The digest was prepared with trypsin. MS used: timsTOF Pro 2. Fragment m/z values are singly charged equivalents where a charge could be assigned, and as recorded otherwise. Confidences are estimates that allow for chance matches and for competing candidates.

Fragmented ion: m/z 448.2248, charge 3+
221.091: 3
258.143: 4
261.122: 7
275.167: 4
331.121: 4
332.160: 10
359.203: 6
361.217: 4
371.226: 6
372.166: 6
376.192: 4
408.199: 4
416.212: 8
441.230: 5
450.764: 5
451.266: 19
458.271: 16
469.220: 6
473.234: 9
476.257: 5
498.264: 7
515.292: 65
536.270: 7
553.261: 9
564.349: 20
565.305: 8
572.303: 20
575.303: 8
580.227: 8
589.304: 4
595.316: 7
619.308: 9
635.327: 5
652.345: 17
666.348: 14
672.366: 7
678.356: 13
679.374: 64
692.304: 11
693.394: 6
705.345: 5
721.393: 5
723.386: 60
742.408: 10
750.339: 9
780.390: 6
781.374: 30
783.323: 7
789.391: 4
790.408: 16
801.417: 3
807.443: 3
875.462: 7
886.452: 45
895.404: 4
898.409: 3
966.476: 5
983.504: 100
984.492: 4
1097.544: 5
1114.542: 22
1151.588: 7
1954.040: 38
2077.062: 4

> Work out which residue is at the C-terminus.
R, that is, arginine.

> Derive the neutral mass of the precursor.
1341.653 Da [(m/z − 1.00728) × 3].

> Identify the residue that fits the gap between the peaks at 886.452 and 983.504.
Peak-to-peak difference 97.052; matches proline (P), residue mass 97.053.

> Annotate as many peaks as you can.
361.217  y3 +SVR
458.271  y4 +P
515.292  y5 +G
652.345  y6 +H
723.386  y7 +A
886.452  y8 +Y
983.504  y9 +P
1114.542  y10 +M
498.264  y5-NH3
635.327  y6-NH3
966.476  y9-NH3
332.160  a3
261.122  int PY
372.166  int YAH
469.220  int PYAH

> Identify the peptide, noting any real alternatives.
EVMPYAHGPSVR
Match confidence: confident, 99%
Competing matches: none close

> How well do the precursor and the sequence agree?
m/z calculated: 448.2239. Resulting error: +1.9 ppm.